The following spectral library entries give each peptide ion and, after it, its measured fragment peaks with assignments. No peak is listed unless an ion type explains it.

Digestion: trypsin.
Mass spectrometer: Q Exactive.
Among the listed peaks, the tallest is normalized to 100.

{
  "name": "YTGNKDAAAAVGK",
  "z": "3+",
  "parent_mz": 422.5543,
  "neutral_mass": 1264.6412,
  "peakList": [
  {"moz": 115.087, "abundance": 4.0, "ion": "internal AA-CO"},
  {"moz": 129.102, "abundance": 59.3, "ion": "y1-H2O"},
  {"moz": 130.086, "abundance": 9.0, "ion": "y1-NH3"},
  {"moz": 136.075, "abundance": 100.0, "ion": "imm Y"},
  {"moz": 143.081, "abundance": 3.6, "ion": "internal AA"},
  {"moz": 147.112, "abundance": 16.1, "ion": "y1"},
  {"moz": 159.076, "abundance": 3.2, "ion": "internal TG"},
  {"moz": 186.123, "abundance": 5.6, "ion": "y2-H2O"},
  {"moz": 187.071, "abundance": 2.7, "ion": "internal DA"},
  {"moz": 204.134, "abundance": 27.2, "ion": "y2"},
  {"moz": 214.118, "abundance": 2.7, "ion": "internal AAA"},
  {"moz": 237.123, "abundance": 12.1, "ion": "a2"},
  {"moz": 303.204, "abundance": 3.3, "ion": "y3"},
  {"moz": 374.238, "abundance": 6.7, "ion": "y4"},
  {"moz": 415.193, "abundance": 2.7, "ion": "internal GNKD"},
  {"moz": 445.275, "abundance": 7.8, "ion": "y5"},
  {"moz": 501.268, "abundance": 2.4, "ion": "y11++"},
  {"moz": 516.311, "abundance": 5.9, "ion": "y6"},
  {"moz": 551.793, "abundance": 3.8, "ion": "y12++"},
  {"moz": 587.355, "abundance": 5.8, "ion": "y7"},
  {"moz": 702.380, "abundance": 3.8, "ion": "y8"}
]
}
Reliability: 0.99

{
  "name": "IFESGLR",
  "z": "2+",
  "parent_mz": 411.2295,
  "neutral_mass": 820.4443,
  "peakList": [
  {"moz": 120.081, "abundance": 62.4, "ion": "imm F"},
  {"moz": 158.092, "abundance": 5.3, "ion": "y1-NH3"},
  {"moz": 171.112, "abundance": 2.2, "ion": "internal GL"},
  {"moz": 175.119, "abundance": 19.4, "ion": "y1"},
  {"moz": 233.165, "abundance": 37.7, "ion": "a2"},
  {"moz": 261.160, "abundance": 4.5, "ion": "b2"},
  {"moz": 288.203, "abundance": 4.4, "ion": "y2"},
  {"moz": 345.226, "abundance": 2.3, "ion": "y3"},
  {"moz": 415.230, "abundance": 2.5, "ion": "y4-NH3"},
  {"moz": 432.256, "abundance": 44.4, "ion": "y4"},
  {"moz": 543.287, "abundance": 11.8, "ion": "y5-H2O"},
  {"moz": 561.298, "abundance": 100.0, "ion": "y5"},
  {"moz": 708.368, "abundance": 30.9, "ion": "y6"}
]
}
Reliability: 0.99